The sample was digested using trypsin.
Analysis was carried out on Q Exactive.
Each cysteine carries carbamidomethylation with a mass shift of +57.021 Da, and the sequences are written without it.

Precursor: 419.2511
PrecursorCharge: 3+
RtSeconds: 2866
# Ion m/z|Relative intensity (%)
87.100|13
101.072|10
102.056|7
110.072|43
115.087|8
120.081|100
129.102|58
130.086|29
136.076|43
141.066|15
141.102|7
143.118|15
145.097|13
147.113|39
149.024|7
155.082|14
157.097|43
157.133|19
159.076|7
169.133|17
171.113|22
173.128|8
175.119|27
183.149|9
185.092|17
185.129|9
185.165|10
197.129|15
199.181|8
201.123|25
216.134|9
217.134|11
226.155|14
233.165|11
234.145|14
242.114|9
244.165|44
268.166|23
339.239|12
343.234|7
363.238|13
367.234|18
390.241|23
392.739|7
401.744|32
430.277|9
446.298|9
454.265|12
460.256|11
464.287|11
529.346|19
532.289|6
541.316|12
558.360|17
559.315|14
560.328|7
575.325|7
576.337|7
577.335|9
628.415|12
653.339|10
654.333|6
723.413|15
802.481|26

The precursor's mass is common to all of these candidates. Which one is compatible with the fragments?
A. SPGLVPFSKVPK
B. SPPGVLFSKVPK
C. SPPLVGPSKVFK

A = SPGLVPFSKVPK. The counts of b and y ions that match are 9 for A, 5 for B and 3 for C.

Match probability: 99%
What each peak is:
| m/z | ion |
|---|---|
| 120.081 | immonium F |
| 129.102 | y(1)-H2O+ |
| 244.165 | y(2)+ |
| 157.097 | a(2)+ |
| 147.113 | y(1)+ |
| 401.744 | y(7)++ |
| 130.086 | y(1)-NH3+ |
| 802.481 | y(7)+ |
| 268.166 | internal PGL |
| 390.241 | y(11)+++ |
| 367.234 | internal PGLV |
| 558.360 | y(5)+ |
| 185.092 | b(2)+ |
| 226.155 | y(2)-H2O+ |
| 454.265 | b(5)+ |
| 460.256 | internal PFSK |
| 464.287 | internal PGLVP |
| 242.114 | b(3)+ |
| 392.739 | y(7)-H2O++ |
| 343.234 | y(3)+ |